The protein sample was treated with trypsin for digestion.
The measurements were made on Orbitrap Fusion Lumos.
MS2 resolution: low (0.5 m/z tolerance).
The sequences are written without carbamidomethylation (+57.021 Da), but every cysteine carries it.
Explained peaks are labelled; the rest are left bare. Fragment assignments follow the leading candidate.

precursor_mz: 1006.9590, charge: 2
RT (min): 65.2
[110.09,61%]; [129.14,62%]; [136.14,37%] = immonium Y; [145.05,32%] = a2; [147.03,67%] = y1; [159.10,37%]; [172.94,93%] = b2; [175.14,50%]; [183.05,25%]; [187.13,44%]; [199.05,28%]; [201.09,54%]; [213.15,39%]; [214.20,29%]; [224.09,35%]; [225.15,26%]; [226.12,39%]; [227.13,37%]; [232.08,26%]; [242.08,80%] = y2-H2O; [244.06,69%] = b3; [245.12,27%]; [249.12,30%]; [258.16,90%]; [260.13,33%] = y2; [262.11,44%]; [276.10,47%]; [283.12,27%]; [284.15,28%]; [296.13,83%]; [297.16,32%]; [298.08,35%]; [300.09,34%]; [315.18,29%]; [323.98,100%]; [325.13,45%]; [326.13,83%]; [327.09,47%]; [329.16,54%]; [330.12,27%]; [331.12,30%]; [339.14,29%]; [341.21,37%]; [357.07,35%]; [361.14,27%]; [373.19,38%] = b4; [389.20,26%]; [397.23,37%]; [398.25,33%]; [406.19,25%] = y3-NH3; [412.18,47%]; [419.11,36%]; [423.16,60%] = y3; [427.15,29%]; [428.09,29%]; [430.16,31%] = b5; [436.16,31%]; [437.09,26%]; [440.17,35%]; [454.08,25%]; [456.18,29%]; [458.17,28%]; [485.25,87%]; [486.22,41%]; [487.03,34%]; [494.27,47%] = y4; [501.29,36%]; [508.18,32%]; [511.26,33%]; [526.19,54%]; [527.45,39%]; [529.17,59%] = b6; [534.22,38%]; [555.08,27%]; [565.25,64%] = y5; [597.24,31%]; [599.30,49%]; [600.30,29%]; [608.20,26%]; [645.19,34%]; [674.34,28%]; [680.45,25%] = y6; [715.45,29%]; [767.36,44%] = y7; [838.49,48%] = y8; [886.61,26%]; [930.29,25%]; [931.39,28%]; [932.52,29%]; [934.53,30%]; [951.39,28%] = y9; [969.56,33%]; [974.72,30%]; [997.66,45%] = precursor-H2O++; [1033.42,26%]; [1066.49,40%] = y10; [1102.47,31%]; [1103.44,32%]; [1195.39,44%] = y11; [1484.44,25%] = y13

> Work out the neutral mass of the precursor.
(m/z − 1.00728) × 2 = 2011.903 Da.

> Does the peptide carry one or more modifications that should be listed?
No reportable modification.

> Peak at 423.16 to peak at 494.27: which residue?
Here the gap is 71.11, a match for alanine (A) with its residue mass of 71.04.

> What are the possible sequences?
{"TAAEGVCEEDLASDAAYLK": "99%"}

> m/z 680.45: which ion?
m/z 680.45, ion y6, the last 6 residues (DAAYLK), charge 1+.

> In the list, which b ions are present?
b2, b3, b4, b5 and b6.

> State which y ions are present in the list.
y1, y2, y3, y4, y5, y6, y7, y8, y9, y10, y11 and y13.